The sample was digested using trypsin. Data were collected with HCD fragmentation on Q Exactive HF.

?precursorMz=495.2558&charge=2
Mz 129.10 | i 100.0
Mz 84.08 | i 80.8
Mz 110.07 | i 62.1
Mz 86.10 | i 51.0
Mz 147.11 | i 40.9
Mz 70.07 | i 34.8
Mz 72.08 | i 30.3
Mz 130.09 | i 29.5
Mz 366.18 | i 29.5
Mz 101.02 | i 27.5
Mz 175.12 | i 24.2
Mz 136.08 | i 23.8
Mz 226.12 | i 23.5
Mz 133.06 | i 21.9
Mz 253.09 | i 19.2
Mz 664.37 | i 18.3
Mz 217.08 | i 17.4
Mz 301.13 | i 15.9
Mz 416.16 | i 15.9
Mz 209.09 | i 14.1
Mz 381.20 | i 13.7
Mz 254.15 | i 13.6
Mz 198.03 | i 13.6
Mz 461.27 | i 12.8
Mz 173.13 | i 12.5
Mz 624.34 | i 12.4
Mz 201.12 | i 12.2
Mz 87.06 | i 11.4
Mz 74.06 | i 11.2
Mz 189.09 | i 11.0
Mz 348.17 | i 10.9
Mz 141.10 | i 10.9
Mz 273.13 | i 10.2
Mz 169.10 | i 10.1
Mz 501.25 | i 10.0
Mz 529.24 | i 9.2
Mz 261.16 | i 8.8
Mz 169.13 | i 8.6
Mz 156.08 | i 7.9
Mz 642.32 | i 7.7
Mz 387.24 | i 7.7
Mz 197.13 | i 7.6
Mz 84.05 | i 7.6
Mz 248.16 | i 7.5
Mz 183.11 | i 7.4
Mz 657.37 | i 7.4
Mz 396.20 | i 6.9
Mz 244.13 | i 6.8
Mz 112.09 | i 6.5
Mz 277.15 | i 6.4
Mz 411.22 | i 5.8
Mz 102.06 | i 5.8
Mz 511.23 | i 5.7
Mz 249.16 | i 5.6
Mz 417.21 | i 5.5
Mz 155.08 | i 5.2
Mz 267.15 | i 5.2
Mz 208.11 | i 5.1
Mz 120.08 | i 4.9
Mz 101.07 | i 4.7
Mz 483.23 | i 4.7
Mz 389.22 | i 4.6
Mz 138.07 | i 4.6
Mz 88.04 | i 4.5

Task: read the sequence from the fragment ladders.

Precursor neutral mass is 988.497 Da (m/z 495.2558, charge state 2+).

The y series goes from the C-terminus, and its starting value is water plus a proton (19.018):
y1 147.11: +128.09 = K
y2 261.16: +114.05 = N
y4 461.27: +200.11 = a gap, perhaps L/I + S, or T + V
y5 624.34: +163.07 = Y
Going from the last y ion to the whole peptide (MH+): 365.16 = a stretch of undetermined residues

b ions in order from the N-terminus, measured from a proton (1.007):
b 366.18: +365.17 = a stretch of undetermined residues
b 529.24: +163.06 = Y
b 642.32: +113.08 = L/I
Whole peptide (MH+, less water) minus the last b ion: 329.17 = a stretch of undetermined residues

b 642.32 plus y 261.16 differs from the neutral mass plus two protons by 87.03 = S

These steps get as far as [gap 365.17]YLSNK, leaving the gaps open. L = Leu or Ile.

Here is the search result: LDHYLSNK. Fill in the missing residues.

- LDH: calculated 365.170, observed 365.17
The peptide's calculated mass is 988.498 Da.

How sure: 0.99
Peak identities: 147.11 -> y1, 261.16 -> y2, 461.27 -> y4, 624.34 -> y5, 381.20 -> y6++, 366.18 -> b3, 529.24 -> b4, 642.32 -> b5, 129.10 -> y1-H2O, 130.09 -> y1-NH3, 244.13 -> y2-NH3, 348.17 -> b3-H2O, 511.23 -> b4-H2O, 201.12 -> a2, 501.25 -> a4, 416.16 -> DHY internal, 84.08 -> imm. K-NH3, 86.10 -> imm. L/I, 87.06 -> imm. N, 88.04 -> imm. D, 110.07 -> imm. H, 136.08 -> imm. Y